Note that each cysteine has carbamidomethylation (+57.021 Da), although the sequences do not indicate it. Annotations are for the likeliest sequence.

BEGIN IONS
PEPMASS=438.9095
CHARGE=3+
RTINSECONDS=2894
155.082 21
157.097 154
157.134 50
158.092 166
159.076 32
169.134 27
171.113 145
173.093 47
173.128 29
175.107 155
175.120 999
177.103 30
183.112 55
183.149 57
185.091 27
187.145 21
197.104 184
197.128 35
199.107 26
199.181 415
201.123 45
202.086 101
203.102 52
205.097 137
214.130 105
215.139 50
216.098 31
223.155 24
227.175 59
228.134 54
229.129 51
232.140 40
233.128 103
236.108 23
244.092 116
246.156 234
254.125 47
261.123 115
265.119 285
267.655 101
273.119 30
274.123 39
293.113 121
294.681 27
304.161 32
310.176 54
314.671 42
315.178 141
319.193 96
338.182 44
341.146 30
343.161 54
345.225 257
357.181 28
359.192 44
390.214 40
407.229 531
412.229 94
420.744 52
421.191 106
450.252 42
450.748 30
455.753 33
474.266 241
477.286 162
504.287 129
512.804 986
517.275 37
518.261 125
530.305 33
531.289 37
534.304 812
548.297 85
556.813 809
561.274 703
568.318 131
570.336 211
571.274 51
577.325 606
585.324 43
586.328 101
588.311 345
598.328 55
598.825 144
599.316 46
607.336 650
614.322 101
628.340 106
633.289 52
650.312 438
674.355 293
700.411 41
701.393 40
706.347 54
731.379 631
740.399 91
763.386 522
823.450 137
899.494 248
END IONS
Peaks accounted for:
ion	m/z
y1 +R	175.120
y2 +A	246.156
y3 +V	345.225
y4 +E	474.266
y5 +N	588.311
y6 +L	701.393
y8 +PT	899.494
y8^2	450.252
y10^2 +GR	556.813
y11^2 +T	607.336
b2 +TT	203.102
b6	614.322
y1-NH3	158.092
y2-NH3	229.129
y10-NH3^2	548.297
y11-H2O^2	598.328
y11-NH3^2	598.825
b2-H2O	185.091
b8-H2O	823.450
b8-H2O^2	412.229
a2	175.107
a6	586.328
int TGR	315.178
Top candidate: TTGRPTLNEVAR 99%
PTMs: none; Theoretical neutral mass: 1313.7052 Da; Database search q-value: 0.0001; From protein: HTH-type transcriptional regulator GntR (gntR, Q9I1F6); Precursor neutral mass: 1313.707 Da; Order not fixed by the main ion series: G3-R4, P5-T6
Probable co-eluting peptide: LGGDPVYR, charge 2, m/z 438.73; its peaks: b2 171.113, b3 228.134, y2 338.182, b4 343.161, y4 534.304, y6 706.347

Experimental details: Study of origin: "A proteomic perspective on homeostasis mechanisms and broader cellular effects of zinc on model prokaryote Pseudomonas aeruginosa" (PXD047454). The sample originates from Pseudomonas aeruginosa PAO1. Enzymatic digestion was performed using trypsin. The mass spectrometer was Q Exactive.